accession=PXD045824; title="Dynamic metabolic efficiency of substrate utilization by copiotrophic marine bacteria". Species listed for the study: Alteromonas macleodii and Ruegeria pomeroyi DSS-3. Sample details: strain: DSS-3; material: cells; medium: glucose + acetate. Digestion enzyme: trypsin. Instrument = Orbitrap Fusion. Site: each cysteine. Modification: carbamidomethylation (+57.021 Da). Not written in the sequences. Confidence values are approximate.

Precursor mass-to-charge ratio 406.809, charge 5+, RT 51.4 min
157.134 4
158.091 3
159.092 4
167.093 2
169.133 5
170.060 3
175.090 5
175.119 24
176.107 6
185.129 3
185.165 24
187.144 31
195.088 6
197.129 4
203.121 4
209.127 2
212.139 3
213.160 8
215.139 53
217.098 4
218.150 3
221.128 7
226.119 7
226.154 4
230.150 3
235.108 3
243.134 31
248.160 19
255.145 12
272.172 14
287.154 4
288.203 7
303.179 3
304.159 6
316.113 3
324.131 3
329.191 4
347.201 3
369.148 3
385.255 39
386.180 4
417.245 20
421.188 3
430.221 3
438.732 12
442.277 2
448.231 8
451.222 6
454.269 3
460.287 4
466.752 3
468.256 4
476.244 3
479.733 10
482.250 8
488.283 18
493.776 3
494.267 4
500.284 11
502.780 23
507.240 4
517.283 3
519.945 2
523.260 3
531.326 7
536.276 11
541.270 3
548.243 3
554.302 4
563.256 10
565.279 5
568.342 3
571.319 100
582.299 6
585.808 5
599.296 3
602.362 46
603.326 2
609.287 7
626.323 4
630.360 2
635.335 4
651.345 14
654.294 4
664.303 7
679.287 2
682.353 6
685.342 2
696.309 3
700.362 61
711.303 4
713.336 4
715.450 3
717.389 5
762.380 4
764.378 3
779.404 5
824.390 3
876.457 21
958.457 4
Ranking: {"FNDRPVMVIGHEKGSDTK": "fairly high, 90%"}
Elemental formula: C87H140N26O28S; Calculated monoisotopic mass: 2029.0051 Da; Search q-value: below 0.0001; Observed mass: 2029.009 Da
Assignments: {"248.160": "y2", "507.240": "y5", "635.335": "y6", "764.378": "y7", "451.222": "y8^2+", "958.457": "y9", "479.733": "y9^2+", "536.276": "y10^2+", "585.808": "y11^2+", "230.150": "y2-18", "217.098": "y4-17^2+"}
Probable second peptide in the scan: TIKPQYALER (3+), giving y1 175.119, b2 215.139, y2 304.159, y3 417.245, y4 488.283, b5 568.342, y5 651.345, y6 779.404, y7 876.457